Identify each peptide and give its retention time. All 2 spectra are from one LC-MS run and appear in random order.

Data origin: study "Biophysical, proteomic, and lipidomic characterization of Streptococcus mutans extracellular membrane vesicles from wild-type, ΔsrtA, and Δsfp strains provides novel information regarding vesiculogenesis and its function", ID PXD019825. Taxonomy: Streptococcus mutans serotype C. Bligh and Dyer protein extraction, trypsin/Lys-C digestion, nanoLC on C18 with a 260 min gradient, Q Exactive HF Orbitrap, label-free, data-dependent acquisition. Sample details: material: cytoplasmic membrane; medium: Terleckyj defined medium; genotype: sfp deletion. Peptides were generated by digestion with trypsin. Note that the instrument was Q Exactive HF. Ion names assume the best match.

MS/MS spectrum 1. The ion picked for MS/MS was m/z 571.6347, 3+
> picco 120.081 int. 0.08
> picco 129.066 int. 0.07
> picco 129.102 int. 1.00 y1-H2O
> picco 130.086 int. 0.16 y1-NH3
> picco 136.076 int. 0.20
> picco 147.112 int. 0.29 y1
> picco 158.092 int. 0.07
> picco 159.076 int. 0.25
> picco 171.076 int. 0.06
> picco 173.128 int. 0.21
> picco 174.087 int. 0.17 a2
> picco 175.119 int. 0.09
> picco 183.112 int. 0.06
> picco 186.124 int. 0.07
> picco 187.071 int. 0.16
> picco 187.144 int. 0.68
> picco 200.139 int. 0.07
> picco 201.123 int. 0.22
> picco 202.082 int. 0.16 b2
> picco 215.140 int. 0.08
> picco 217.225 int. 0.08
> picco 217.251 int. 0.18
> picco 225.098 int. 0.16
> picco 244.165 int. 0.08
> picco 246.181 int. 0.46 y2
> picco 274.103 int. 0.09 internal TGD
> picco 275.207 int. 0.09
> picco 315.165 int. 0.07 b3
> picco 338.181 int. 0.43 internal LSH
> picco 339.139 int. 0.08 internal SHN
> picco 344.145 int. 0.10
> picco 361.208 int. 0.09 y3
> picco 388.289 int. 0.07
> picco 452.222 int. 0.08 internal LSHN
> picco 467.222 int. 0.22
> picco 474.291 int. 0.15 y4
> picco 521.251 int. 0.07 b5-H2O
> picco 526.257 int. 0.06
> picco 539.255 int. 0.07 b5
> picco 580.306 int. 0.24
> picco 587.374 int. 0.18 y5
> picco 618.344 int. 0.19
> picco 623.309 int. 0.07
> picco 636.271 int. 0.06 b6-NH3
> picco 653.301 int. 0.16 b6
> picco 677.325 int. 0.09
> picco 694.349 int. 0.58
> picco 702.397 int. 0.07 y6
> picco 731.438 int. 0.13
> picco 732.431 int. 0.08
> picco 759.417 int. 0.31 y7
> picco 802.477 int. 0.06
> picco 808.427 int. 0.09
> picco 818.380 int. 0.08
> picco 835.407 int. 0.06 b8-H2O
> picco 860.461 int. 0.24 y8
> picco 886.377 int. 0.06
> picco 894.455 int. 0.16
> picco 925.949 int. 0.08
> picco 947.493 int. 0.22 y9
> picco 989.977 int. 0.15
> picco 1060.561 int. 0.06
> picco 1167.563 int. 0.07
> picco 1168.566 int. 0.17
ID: NSLSHNLSTGDLLN(+0.98)VK [0.98]
tR = 60.5 min

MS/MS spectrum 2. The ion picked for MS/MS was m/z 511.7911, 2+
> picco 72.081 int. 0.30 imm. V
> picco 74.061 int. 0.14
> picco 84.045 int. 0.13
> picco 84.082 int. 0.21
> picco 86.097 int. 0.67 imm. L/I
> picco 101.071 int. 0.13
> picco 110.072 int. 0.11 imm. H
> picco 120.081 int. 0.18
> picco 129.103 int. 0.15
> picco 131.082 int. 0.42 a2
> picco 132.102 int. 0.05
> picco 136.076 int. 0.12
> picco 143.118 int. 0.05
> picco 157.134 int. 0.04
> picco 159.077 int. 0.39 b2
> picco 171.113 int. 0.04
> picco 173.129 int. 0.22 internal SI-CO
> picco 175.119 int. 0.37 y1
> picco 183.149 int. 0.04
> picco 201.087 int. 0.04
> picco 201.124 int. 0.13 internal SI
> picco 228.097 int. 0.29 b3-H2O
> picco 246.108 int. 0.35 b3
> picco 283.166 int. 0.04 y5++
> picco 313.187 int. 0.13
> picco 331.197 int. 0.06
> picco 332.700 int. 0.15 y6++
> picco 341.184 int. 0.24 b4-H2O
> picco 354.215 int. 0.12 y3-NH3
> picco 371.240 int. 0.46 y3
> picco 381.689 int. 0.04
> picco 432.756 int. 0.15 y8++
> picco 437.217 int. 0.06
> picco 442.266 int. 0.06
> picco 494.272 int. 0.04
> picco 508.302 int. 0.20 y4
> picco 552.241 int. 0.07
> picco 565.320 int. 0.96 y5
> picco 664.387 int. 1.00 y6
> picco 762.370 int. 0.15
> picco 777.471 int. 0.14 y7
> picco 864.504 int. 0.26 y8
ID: SASIVGHPVR [0.99]
tR = 59.0 min